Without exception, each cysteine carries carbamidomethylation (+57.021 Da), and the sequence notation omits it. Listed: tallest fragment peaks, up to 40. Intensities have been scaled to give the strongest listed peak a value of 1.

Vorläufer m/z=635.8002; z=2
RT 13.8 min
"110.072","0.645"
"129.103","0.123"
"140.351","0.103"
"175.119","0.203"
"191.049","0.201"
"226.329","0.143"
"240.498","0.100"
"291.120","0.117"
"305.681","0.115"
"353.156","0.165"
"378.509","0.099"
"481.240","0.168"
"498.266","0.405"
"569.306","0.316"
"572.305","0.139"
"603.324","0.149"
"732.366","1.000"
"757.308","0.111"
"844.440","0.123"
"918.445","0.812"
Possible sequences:
1. NTHWYAPPER | very high, 99%
Calculated monoisotopic mass: 1269.5891 Da; Precursor mass error: -2.5 ppm; Matched intensity: 71%; Bond coverage: 5 of 9; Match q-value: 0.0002; Protein's organism: Mus musculus; Precursor neutral mass: 1269.586 Da
Peak assignments:
"110.072","0.645" = H immonium
"129.103","0.123" = ?
"140.351","0.103" = ?
"175.119","0.203" = y1
"191.049","0.201" = ?
"226.329","0.143" = ?
"240.498","0.100" = ?
"291.120","0.117" = ?
"305.681","0.115" = ?
"353.156","0.165" = b3
"378.509","0.099" = ?
"481.240","0.168" = y4-NH3
"498.266","0.405" = y4
"569.306","0.316" = y5
"572.305","0.139" = ?
"603.324","0.149" = ?
"732.366","1.000" = y6
"757.308","0.111" = ?
"844.440","0.123" = ?
"918.445","0.812" = y7

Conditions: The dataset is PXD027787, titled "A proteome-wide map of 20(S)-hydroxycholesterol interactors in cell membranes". The origin of the sample is Mus musculus. Biotinylated probe pulldowns from NIH3T3 cell lysates; on-bead reduction, alkylation and trypsin digestion; C18 stage-tip desalting; TMT6/TMT10 labelling or label-free; Orbitrap Eclipse with real-time search and Q Exactive HF. Sample conditions: strain: NIH3T3; material: cell lysate; extract: biotinylated 20(S)-hydroxycholesterol probe pulldown. For digestion, trypsin was used. The fragments were produced by HCD.